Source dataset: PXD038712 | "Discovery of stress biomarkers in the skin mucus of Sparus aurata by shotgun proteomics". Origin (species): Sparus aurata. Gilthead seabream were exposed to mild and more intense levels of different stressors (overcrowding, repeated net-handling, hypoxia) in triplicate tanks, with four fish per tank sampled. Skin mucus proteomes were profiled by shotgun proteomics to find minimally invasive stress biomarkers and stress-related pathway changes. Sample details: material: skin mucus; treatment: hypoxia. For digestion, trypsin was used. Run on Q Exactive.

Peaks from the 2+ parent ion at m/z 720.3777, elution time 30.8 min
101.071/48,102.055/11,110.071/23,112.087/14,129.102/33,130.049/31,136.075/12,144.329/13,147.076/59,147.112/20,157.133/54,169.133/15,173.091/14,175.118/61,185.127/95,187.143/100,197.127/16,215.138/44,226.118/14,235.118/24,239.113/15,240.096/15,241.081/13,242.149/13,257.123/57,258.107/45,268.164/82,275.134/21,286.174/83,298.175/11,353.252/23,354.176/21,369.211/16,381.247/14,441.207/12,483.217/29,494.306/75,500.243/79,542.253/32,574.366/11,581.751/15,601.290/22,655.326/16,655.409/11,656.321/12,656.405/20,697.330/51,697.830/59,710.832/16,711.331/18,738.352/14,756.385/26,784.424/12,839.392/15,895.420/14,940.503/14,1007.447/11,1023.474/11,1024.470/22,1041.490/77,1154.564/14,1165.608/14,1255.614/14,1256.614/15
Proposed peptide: IATITTTHTPQQQ [0.99]
Modifications: none
Elemental formula: C61H102N18O22
Mass error: -0.5 ppm
Backbone bonds with an ion: 9 of 12
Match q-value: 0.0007
Protein's organism: Sparus aurata
Specificity: one end was not made by the enzyme
Residues the ladder does not order: I1-A2, P10-Q11
Peak identities:
101.071/48 "Q immonium",102.055/11 "?",110.071/23 "H immonium",112.087/14 "?",129.102/33 "?",130.049/31 "y1-NH3",136.075/12 "?",144.329/13 "?",147.076/59 "y1",147.112/20 "?",157.133/54 "a2",169.133/15 "?",173.091/14 "internal AT",175.118/61 "?",185.127/95 "b2",187.143/100 "internal TI-CO",197.127/16 "internal TI-H2O",215.138/44 "internal TI",226.118/14 "internal PQ",235.118/24 "?",239.113/15 "internal TH",240.096/15 "?",241.081/13 "?",242.149/13 "?",257.123/57 "y2-H2O",258.107/45 "y2-NH3",268.164/82 "b3-H2O",275.134/21 "y2",286.174/83 "b3",298.175/11 "?",353.252/23 "?",354.176/21 "internal PQQ",369.211/16 "?",381.247/14 "b4-H2O",441.207/12 "internal TTTH",483.217/29 "y4-NH3",494.306/75 "?",500.243/79 "y4",542.253/32 "?",574.366/11 "?",581.751/15 "?",601.290/22 "y5",655.326/16 "?",655.409/11 "?",656.321/12 "?",656.405/20 "?",697.330/51 "?",697.830/59 "?",710.832/16 "?",711.331/18 "?",738.352/14 "y6",756.385/26 "?",784.424/12 "?",839.392/15 "y7",895.420/14 "?",940.503/14 "b9",1007.447/11 "?",1023.474/11 "y9-H2O",1024.470/22 "y9-NH3",1041.490/77 "y9",1154.564/14 "y10",1165.608/14 "b11",1255.614/14 "y11",1256.614/15 "y11 13C"